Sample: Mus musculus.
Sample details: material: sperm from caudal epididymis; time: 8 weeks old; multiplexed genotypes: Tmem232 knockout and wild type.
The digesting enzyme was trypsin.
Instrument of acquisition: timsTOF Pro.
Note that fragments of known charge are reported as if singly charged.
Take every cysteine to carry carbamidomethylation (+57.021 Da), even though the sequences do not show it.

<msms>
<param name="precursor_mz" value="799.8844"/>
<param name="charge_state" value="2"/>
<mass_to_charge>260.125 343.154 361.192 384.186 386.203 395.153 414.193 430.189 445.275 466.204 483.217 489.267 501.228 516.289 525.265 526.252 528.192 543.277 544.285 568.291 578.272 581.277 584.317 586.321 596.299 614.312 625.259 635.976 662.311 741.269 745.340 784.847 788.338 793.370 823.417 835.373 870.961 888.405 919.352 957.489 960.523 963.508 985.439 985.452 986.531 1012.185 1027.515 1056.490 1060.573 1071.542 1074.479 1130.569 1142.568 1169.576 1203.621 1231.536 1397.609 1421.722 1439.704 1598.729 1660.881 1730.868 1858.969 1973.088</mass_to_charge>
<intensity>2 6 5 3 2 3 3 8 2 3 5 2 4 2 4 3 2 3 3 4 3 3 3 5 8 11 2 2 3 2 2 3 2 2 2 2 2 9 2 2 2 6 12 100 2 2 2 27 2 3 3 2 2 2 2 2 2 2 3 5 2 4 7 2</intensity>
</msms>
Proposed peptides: {"SINDLAPPEWDWR": "99%"}
Modified residues: none
Theoretical neutral mass: 1597.7525 Da
Mass error: +1.1 ppm
Explained intensity: 57%
Bonds covered: 6 of 12
Precursor neutral mass: 1597.754 Da
Interpreted peaks:
| m/z | ion |
|---|---|
| 985.452 | y7 |
| 1056.490 | y8 |
| 614.312 | b6 |
| 888.405 | y6 |
| 596.299 | b6-H2O |
| 430.189 | b4 |
| 586.321 | a6 |
| 361.192 | y2 |
| 525.265 | b5-H2O |
| 662.311 | y4 |
| 526.252 | b5-NH3 |
| 543.277 | b5 |
| 625.259 | internal PPEWD |
| 1169.576 | y9 |